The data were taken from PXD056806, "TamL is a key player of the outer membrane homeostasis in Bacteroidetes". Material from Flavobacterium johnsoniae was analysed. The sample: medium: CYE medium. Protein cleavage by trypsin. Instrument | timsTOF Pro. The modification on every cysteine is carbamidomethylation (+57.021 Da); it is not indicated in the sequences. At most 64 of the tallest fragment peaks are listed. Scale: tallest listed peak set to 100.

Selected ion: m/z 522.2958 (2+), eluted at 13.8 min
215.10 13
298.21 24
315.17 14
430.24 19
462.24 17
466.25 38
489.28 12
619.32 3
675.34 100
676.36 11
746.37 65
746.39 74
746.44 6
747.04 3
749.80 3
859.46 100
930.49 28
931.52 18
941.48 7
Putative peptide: IALAGEEGKR (0.99)
Modified residues: none | Precursor error: -0.1 ppm | Intensity explained: 67% | Bond coverage: 5 of 9 | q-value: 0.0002 | Source protein: Candidate alpha-glycosyltransferase Glycosyltransferase family 4 (Fjoh_0292, A5FN98) | Measured neutral mass: 1042.577 Da
Peak identities:
489.28	y4
675.34	y6
746.39	y7
859.46	y8
430.24	y8++
930.49	y9
298.21	b3
315.17	EGK internal